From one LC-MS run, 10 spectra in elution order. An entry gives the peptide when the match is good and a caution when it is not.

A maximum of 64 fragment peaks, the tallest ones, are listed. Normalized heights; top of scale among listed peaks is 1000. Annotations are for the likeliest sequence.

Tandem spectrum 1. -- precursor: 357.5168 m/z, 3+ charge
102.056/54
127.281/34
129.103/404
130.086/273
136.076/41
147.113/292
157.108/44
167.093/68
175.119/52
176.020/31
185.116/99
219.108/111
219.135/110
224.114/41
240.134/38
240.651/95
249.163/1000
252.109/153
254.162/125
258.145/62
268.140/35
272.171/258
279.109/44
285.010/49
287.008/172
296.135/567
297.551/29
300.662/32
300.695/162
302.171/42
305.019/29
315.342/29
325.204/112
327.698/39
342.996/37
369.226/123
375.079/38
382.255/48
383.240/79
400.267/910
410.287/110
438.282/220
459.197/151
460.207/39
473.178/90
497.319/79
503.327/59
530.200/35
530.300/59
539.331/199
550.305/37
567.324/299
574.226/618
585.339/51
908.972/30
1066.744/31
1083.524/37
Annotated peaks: y1 = 147.113; y3 = 400.267; y4 = 497.319; y4(2+) = 249.163; b2 = 296.135; b3 = 459.197; b4 = 574.226; y1-H2O = 129.103; y1-NH3 = 130.086; y3-H2O = 382.255; y3-NH3 = 383.240; y4-NH3(2+) = 240.651; a2 = 268.140; PR internal = 254.162; Y immonium = 136.076
Sequence: (cam)-THYDPPRK (0.45); TH(cam)YDPPRK (0.30); other (0.25)

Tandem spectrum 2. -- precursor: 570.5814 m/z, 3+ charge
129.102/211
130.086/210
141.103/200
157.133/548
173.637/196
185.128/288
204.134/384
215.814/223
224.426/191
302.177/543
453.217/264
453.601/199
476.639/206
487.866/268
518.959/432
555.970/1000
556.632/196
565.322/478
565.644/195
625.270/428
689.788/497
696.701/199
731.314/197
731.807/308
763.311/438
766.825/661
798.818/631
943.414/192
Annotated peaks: y7(2+) = 453.217; y10(2+) = 625.270; y11(2+) = 689.788; y12(2+) = 763.311; y13(2+) = 798.818; b2 = 185.128; y1-H2O = 129.102; y1-NH3 = 130.086; y13-CH4SO(2+) = 766.825; a2 = 157.133
Sequence: IAM(ox)ENDDGRTE(cam)EEK (0.10); IAM(ox)ENDDGRTEE(cam)EK (0.10); IAM(ox)ENDDGRTEEE(cam)K (0.10); other (0.70)

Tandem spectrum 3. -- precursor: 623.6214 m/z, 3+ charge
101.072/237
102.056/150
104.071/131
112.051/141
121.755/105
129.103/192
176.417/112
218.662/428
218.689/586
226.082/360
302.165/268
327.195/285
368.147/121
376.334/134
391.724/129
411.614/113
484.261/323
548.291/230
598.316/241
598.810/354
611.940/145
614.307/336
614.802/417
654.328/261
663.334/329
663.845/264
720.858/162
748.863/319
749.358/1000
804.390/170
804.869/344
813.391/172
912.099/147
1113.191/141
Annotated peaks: y5(2+) = 327.195; y6(2+) = 391.724; y8(2+) = 484.261; y9(2+) = 548.291; y10(2+) = 598.810; y11(2+) = 663.334; y12(2+) = 720.858; y13(2+) = 749.358; y14(2+) = 813.391; y11-H2O(2+) = 654.328; y14-H2O(2+) = 804.390; y14-NH3(2+) = 804.869; b2-H2O = 226.082; a1 = 102.056; Q immonium = 101.072
Sequence: ENQGDETQGQQ(deam)PPQRR (0.55); ENQGDETQGQ(deam)QPPQRR (0.30); ENQGDETQGQQPPQ(deam)RR (0.10)

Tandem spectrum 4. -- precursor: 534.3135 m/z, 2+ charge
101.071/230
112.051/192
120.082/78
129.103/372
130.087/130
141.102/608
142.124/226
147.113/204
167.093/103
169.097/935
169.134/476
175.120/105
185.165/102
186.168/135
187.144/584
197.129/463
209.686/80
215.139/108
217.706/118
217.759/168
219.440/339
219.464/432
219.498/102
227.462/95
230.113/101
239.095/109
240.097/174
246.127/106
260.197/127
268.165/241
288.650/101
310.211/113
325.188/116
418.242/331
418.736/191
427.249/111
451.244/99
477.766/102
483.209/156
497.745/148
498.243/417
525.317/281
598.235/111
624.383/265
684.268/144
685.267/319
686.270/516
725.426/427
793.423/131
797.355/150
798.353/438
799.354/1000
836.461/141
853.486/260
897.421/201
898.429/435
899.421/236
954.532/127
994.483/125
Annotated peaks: y1 = 147.113; y2 = 260.197; y4 = 525.317; y5 = 624.383; y6 = 725.426; y7 = 853.486; y7(2+) = 427.249; y8 = 954.532; y8(2+) = 477.766; b2 = 215.139; y1-H2O = 129.103; y1-NH3 = 130.087; y7-NH3 = 836.461; y7-H2O(2+) = 418.242; y7-NH3(2+) = 418.736; b2-H2O = 197.129; b3-H2O = 325.188; a2 = 187.144; Q immonium = 101.071
Sequence: LTQTVAH(cam)LK (0.75); other (0.25)

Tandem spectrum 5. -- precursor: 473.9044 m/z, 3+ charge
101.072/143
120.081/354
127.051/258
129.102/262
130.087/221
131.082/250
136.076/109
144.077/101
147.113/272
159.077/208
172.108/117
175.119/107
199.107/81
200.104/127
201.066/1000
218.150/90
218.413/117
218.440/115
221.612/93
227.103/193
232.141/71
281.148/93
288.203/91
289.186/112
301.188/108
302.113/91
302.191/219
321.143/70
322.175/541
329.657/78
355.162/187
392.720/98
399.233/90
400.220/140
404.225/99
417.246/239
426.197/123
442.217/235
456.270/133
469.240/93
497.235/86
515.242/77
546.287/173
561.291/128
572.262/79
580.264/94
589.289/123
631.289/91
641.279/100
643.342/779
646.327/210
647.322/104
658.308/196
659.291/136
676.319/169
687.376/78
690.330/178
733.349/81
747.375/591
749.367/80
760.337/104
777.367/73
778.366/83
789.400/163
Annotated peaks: y1 = 147.113; y2 = 218.150; y3 = 289.186; y4 = 417.246; y5 = 546.287; y6 = 643.342; y6(2+) = 322.175; b3 = 442.217; b3(2+) = 221.612; b4 = 589.289; b5 = 676.319; b6 = 777.367; y1-H2O = 129.102; y1-NH3 = 130.087; y4-H2O = 399.233; y4-NH3 = 400.220; b4-NH3 = 572.262; b5-H2O = 658.308; b5-NH3 = 659.291; b5-H2O(2+) = 329.657; b6-NH3 = 760.337; a1 = 144.077; a4 = 561.291; a6 = 749.367; PEQ internal = 355.162; PEQA internal = 426.197; PEQAA internal = 497.235; Q immonium = 101.072; F immonium = 120.081
Sequence: (cam)-NNRFSTPEQAAK (0.70); other (0.30)

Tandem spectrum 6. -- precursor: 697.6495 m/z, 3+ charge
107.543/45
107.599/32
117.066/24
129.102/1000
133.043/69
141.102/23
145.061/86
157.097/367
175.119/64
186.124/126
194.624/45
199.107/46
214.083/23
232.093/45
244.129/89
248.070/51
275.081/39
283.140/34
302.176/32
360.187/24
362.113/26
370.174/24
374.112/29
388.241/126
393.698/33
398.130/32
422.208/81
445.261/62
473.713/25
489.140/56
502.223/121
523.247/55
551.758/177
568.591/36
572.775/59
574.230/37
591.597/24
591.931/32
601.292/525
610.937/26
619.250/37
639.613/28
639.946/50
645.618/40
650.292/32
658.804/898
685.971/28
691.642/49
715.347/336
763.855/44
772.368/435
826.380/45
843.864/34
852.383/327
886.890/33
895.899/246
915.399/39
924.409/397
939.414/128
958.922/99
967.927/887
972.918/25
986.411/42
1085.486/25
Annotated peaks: y1 = 175.119; y3 = 388.241; y3(2+) = 194.624; y7(2+) = 422.208; y8(2+) = 502.223; y9(2+) = 551.758; y10(2+) = 601.292; y11(2+) = 658.804; y12(2+) = 715.347; y13(2+) = 772.368; y14(2+) = 852.383; y15(2+) = 895.899; y16(2+) = 924.409; y17(2+) = 967.927; y17(3+) = 645.618; b2 = 157.097; b3 = 244.129; b18(2+) = 958.922; y7-NH3 = 826.380; y8-NH3 = 986.411; y9-NH3 = 1085.486; y11-NH3(2+) = 650.292; y13-NH3(2+) = 763.855; y14-NH3(2+) = 843.864; y15-H2O(2+) = 886.890; y16-H2O(2+) = 915.399; b4-H2O = 283.140; b5-H2O = 370.174; a2 = 129.102; parent-H2O(3+) = 691.642; SG-CO internal = 117.066; SG internal = 145.061; SGS-H2O internal = 214.083; SGS internal = 232.093; SC(cam) internal = 248.070; C(cam)N internal = 275.081; SC(cam)N internal = 362.113; C(cam) immonium = 133.043
Sequence: GVSGSC(cam)NIDVVC(cam)PE(cam)GDGRR (0.45); GVSGSC(cam)NIDVVC(cam)PEGD(cam)GRR (0.30); other (0.25)

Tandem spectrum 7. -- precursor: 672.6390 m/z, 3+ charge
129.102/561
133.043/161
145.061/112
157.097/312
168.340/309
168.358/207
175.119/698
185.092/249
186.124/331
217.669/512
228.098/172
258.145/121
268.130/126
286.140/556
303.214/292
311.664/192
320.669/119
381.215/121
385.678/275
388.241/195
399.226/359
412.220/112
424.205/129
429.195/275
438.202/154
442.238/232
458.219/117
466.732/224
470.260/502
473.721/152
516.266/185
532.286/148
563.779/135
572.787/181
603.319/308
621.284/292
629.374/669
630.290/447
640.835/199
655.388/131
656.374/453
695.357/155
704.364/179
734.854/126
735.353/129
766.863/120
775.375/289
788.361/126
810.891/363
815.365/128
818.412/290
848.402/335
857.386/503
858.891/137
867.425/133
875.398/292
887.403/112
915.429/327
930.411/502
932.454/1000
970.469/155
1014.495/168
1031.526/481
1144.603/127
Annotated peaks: y1 = 175.119; y3 = 388.241; y10(2+) = 572.787; y11(2+) = 621.284; y13(2+) = 734.854; y17(2+) = 930.411; b2 = 157.097; y10-H2O(2+) = 563.779; a2 = 129.102; C(cam) immonium = 133.043; y13(2+)+i = 735.353
Sequence: GVSGSC(cam)NID(-h2o)VVC(cam)PEGDGRR (0.20); GVSGSC(cam)NIDVVC(cam)PEGD(-h2o)GRR (0.10); GVSGSC(cam)NIDVVC(cam)PE(-h2o)GDGRR (0.05); other (0.65)

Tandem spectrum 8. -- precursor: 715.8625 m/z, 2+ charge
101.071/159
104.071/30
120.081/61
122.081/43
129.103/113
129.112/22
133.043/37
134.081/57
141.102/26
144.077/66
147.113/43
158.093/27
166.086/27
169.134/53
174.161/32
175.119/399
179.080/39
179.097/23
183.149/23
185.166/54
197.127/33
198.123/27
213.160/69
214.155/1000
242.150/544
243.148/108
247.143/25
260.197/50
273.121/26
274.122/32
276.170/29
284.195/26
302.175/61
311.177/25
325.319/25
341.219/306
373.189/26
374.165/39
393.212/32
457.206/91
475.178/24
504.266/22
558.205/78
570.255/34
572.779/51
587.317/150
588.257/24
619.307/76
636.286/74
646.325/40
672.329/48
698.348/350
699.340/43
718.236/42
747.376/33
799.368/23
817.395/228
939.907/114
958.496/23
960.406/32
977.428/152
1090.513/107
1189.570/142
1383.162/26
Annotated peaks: y1 = 147.113; y2 = 260.197; y4 = 504.266; y7 = 817.395; y8 = 977.428; y9 = 1090.513; y10 = 1189.570; b2 = 242.150; b3 = 341.219; y1-H2O = 129.103; y8-NH3 = 960.406; a1 = 101.071; a2 = 214.155; IV-CO internal = 185.166; IV internal = 213.160; IC(cam) internal = 274.122; VIC(cam) internal = 373.189; PTDED internal = 558.205; C(cam) immonium = 133.043
Sequence: (cam)-AIVIC(cam)PTDEDLK (0.70); other (0.30)

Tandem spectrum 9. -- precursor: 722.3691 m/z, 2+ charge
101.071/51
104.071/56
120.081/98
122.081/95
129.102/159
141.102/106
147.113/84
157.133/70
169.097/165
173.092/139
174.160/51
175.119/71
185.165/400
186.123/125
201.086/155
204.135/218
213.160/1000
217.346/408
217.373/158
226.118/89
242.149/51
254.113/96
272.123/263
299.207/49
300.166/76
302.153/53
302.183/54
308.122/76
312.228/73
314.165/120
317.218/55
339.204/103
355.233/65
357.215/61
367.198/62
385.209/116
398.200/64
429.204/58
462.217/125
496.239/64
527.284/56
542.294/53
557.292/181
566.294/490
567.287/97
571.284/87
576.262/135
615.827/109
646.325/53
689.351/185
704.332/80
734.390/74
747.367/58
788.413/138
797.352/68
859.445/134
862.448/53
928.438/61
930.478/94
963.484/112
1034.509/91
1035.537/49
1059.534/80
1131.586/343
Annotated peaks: y3 = 462.217; y4 = 576.262; y5 = 689.351; y6 = 788.413; y7 = 859.445; y8 = 930.478; y9 = 1059.534; b2 = 201.086; b3 = 272.123; b4 = 385.209; b3-H2O = 254.113; b4-H2O = 367.198; b5-H2O = 496.239; b6-H2O = 567.287; a2 = 173.092; a4 = 357.215; AAV internal = 242.149; AAVL internal = 355.233; LNKE(cam) internal = 542.294
Sequence: EAALEAAVLNKE(cam)E (0.50); EAALEAAVLNKEE(cam) (0.20); EAALEAAVLNK(cam)EE (0.05); other (0.25)

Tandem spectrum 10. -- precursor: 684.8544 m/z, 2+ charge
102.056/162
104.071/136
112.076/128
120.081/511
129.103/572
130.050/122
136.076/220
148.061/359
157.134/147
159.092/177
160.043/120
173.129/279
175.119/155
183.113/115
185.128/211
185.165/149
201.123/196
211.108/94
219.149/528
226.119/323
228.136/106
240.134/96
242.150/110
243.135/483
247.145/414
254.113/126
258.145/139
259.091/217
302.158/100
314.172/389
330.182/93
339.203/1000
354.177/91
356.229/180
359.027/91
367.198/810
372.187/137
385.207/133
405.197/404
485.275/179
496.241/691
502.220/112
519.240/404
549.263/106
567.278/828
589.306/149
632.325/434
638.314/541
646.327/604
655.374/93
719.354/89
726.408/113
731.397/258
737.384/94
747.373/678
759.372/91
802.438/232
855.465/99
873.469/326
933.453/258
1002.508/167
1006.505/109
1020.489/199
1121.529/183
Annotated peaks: y1 = 148.061; y3 = 405.197; y4 = 519.240; y5 = 632.325; y6 = 731.397; y7 = 802.438; y8 = 873.469; y9 = 1002.508; b3 = 254.113; b4 = 367.198; b5 = 496.241; b6 = 567.278; b7 = 638.314; b8 = 737.384; y1-H2O = 130.050; y2-H2O = 259.091; y4-NH3 = 502.220; y8-H2O = 855.465; b6-H2O = 549.263; a3 = 226.119; a4 = 339.203; AAV internal = 242.150; ALE internal = 314.172; NKE-H2O internal = 354.177; LNK internal = 356.229; NKE internal = 372.187; AALE internal = 385.207; LNKE internal = 485.275; E immonium = 102.056
Sequence: E(-h2o)AALEAAVLNKEE (0.75); EAALE(-h2o)AAVLNKEE (0.10)

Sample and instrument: This sample is of Homo sapiens origin. The study maps RNA-binding proteins (the RBPome) of primary T helper cells by UV crosslinking followed by oligo-dT RNA interactome capture and orthogonal organic phase separation. This human RNA interactome capture subset compares UV-crosslinked with non-crosslinked CD4+ T cell blasts cultured under TH0 conditions from separate donors, plus one induced regulatory T cell sample. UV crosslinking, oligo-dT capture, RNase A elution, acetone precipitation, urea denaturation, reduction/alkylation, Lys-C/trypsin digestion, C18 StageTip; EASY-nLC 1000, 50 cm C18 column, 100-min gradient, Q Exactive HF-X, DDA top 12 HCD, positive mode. Sample details: material: induced regulatory CD4+ T cells; treatment: UV crosslinking; extract: oligo-dT RNA interactome capture eluate, RNase treated. The proteins underwent trypsin digestion. The peptide ions were fragmented by HCD.